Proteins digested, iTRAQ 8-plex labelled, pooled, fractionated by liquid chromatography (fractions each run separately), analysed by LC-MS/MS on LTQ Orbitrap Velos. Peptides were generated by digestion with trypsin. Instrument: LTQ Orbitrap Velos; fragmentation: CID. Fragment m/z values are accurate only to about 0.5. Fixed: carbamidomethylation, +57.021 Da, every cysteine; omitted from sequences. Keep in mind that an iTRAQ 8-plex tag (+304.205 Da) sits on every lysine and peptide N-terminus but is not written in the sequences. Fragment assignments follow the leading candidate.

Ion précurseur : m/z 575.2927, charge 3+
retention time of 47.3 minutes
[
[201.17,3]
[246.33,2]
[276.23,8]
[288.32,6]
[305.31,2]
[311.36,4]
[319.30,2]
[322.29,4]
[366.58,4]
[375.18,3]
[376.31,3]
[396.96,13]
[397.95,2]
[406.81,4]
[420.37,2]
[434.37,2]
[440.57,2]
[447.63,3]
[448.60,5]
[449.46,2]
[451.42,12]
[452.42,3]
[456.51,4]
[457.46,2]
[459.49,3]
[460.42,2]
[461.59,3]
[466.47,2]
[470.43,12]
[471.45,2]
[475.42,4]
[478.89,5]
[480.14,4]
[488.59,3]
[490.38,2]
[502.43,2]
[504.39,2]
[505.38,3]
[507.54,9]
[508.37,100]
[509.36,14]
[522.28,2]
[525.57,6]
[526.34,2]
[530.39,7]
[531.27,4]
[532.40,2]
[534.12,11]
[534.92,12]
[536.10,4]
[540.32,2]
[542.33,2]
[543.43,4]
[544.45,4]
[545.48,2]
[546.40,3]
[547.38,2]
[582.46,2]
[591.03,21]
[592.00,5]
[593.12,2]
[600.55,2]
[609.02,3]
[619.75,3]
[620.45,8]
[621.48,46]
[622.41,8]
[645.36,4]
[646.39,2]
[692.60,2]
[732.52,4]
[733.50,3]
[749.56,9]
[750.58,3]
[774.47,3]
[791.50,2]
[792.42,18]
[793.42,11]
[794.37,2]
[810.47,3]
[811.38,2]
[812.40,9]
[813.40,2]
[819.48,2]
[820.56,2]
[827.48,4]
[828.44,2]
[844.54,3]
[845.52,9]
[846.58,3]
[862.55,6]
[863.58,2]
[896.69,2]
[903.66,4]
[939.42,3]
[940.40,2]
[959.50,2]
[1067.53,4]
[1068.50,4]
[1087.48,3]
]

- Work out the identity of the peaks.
  508.37 y7 2+; 621.48 y4; 507.54 a2; 749.56 y5; 322.29 y2; 750.58 y5 13C

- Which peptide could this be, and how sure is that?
  1. TESSHEQWLFR [strong, 95%]

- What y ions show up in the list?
  y2, y4, y5 and y7.

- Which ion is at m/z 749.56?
  Ion y5 is the peak at m/z 749.56: the last 5 residues (QWLFR), charge 1+.